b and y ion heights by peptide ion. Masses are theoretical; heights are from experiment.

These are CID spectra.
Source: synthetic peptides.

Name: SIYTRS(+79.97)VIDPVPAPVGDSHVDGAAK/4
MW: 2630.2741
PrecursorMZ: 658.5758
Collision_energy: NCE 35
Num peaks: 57
201.123 40 b2
218.150 20 y2
262.136 40 y8^3+
300.479 10 y9^3+
346.208 120 y4
349.185 20 y7^2+
384.860 60 y12^3+
392.701 90 y8^2+
394.671 20 b6^2+
440.890 569 y14^3+
444.205 90 b7^2+
461.235 70 y5
473.912 20 y15^3+
478.725 110 y10^2+
500.747 100 b8^2+
528.259 100 y11^2+
544.606 70 y17^3+
558.260 609 b9^2+
560.304 50 y6
576.786 999 y12^2+
582.300 30 y18^3+
606.787 150 b10^2+
612.304 80 y13^2+
615.323 40 y19^3+
621.336 40 b5
660.831 30 y14^2+
697.363 60 y7
704.847 20 b12^2+
710.365 60 y15^2+
723.023 20 y21^3+
740.366 40 b13^2+
758.891 769 y16^2+
762.698 30 b21^3+
781.705 20 b22^3+
784.395 130 y8
788.334 40 b6
788.892 30 b14^2+
805.384 40 b23^3+
816.405 290 y17^2+
829.063 10 b24^3+
838.426 20 b15^2+
866.937 30 b16^2+
872.947 20 y18^2+
887.402 90 b7
899.422 40 y9
922.481 10 y19^2+
924.451 10 b17^2+
956.443 200 y10
1000.486 110 b8
1005.980 30 y20^2+
1055.512 30 y11
1084.031 10 y21^2+
1115.513 220 b9
1152.564 90 y12
1172.054 10 b22^2+
1311.634 70 b11
1320.654 20 y14

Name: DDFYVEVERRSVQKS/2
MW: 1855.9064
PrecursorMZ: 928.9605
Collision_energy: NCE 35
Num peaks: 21
378.130 30 b3
430.757 20 y7^2+
541.193 30 b4
544.812 50 y9^2+
548.304 20 y5
640.261 20 b5
655.312 20 b10^2+
658.868 10 y11^2+
698.828 10 b11^2+
704.405 20 y6
740.399 10 y12^2+
748.362 10 b12^2+
769.304 20 b6
812.392 40 b13^2+
813.934 829 y13^2+
860.506 150 y7
868.372 40 b7
871.447 420 y14^2+
876.439 999 b14^2+
997.415 10 b8
1153.516 20 b9

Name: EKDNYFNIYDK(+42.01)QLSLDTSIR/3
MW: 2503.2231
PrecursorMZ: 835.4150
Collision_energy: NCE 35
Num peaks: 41
288.203 30 y2
375.235 60 y3
452.759 20 y8^2+
476.283 130 y4
487.215 10 b4
512.740 20 b8^2+
516.788 20 y9^2+
591.310 410 y5
601.841 100 y10^2+
650.278 60 b5
651.786 40 b10^2+
659.354 60 y11^2+
704.394 320 y6
736.838 50 b11^2+
740.886 160 y12^2+
791.426 999 y7
797.346 140 b6
800.868 230 b12^2+
854.449 20 y14^2+
857.410 270 b13^2+
900.926 160 b14^2+
904.510 400 y8
911.389 60 b7
927.983 90 y15^2+
957.468 110 b15^2+
1009.515 20 y16^2+
1014.981 80 b16^2+
1024.473 150 b8
1032.568 150 y9
1065.505 100 b17^2+
1066.537 40 y17^2+
1109.021 30 b18^2+
1124.050 20 y18^2+
1165.563 50 b19^2+
1187.537 50 b9
1188.098 40 y19^2+
1202.674 40 y10
1302.564 70 b10
1317.701 60 y11
1472.669 20 b11
1480.764 20 y12

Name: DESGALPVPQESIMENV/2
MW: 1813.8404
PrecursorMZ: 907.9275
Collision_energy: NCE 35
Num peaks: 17
460.167 86 b5
492.212 52 y4
573.251 293 b6
605.296 52 y5
670.304 34 b7
692.328 121 y6
769.373 775 b8
821.371 52 y7
866.425 52 b9
994.484 34 b10
1046.482 999 y9
1123.527 34 b11
1242.604 500 y11
1323.643 52 b13
1355.688 138 y12
1454.683 52 b14
1583.726 69 b15

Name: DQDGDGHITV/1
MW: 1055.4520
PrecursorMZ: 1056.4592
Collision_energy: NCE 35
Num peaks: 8
469.277 20 y4
526.298 50 y5
698.347 120 y7
725.249 470 b7
813.374 110 y8
838.333 999 b8
939.380 330 b9
941.432 120 y9